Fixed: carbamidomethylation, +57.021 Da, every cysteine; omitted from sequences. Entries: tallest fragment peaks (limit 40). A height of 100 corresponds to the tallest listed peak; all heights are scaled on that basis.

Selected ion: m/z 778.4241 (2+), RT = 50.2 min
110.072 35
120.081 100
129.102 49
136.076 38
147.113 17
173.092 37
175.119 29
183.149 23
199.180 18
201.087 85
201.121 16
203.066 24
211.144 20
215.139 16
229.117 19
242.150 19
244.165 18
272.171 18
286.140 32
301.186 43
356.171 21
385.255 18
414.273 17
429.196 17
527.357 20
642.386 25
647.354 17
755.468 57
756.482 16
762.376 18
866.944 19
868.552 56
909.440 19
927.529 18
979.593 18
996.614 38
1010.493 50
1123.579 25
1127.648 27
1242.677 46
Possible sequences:
1. AEIDMQILDLLGPK | very high
Modified residues: none | Chemical formula: C69H118N16O22S | Monoisotopic mass: 1554.8327 Da | Precursor mass error: +0.6 ppm | Intensity explained: 51% | Cleavages seen: 12 of 13 | From protein: Probable glutamine--tRNA ligase (PMEA_00017795, A0AAU9X4Y1) | Residues: 195-208 | Neutral mass: 1554.834 Da | Order taken from the database: A1-E2
Assignments:
147.11,y1
244.17,y2
301.19,y3
414.27,y4
527.36,y5
642.39,y6
755.47,y7
868.55,y8
996.61,y9
1127.65,y10
1242.68,y11
201.09,b2
429.20,b4
129.10,y1-H2O
979.59,y9-NH3
173.09,a2
229.12,internal-ID
242.15,internal-QI

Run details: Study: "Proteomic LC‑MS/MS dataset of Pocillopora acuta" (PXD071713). Source organism: Pocillopora acuta. Sample details: material: whole larvae (pool of 10); time: stage 4 settler. Proteins were proteolysed with trypsin. Mass spectrometer: Q Exactive HF. Fragmentation method: HCD.